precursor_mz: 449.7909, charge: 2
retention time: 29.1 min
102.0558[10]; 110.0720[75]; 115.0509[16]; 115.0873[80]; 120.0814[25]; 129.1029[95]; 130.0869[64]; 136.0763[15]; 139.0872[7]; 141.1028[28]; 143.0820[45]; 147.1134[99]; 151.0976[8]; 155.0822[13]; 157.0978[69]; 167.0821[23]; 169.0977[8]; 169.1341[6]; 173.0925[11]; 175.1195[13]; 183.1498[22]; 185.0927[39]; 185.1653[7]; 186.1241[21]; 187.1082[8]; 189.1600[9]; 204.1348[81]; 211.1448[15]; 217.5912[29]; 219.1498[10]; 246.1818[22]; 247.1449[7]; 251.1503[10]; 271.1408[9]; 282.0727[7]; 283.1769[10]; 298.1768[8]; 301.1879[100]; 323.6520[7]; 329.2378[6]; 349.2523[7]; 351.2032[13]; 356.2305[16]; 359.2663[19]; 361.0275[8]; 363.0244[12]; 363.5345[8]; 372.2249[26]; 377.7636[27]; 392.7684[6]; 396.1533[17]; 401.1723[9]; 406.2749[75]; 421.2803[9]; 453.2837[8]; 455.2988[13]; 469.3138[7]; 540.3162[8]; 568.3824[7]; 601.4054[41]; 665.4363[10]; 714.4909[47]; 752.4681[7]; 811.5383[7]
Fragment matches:
147.11 y1
246.18 y2
359.27 y3
601.41 y4
714.49 y5
811.54 y6
406.27 y6++
185.09 b2
298.18 b3
540.32 b4
752.47 b6
129.10 y1-H2O
130.09 y1-NH3
167.08 b2-H2O
157.10 a2
453.28 internal PLK[+114.0429]
455.30 internal K[+114.0429]IV
469.31 internal LK[+114.0429]I
568.38 internal LK[+114.0429]IV
665.44 internal PLK[+114.0429]IV
Possible identities:
1. SPLK[+114.0429]IVK | 0.65
2. SPIK[+114.0429]IVK | 0.35
Neutral mass: 897.567 Da

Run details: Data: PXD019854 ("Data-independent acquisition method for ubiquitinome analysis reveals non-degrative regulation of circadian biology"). Organism of origin: Homo sapiens. Recorded for this sample: strain: U2OS; material: cells; treatment: MG132 (proteasome inhibitor); dose: 10 µM; time: 4 h; medium: DMEM with 10% fetal bovine serum; extract: diGly (K-ε-GG) antibody enrichment; fraction: pool P2. Protease for the digest: trypsin. The measurements used Q Exactive as the mass spectrometer and HCD for fragmentation.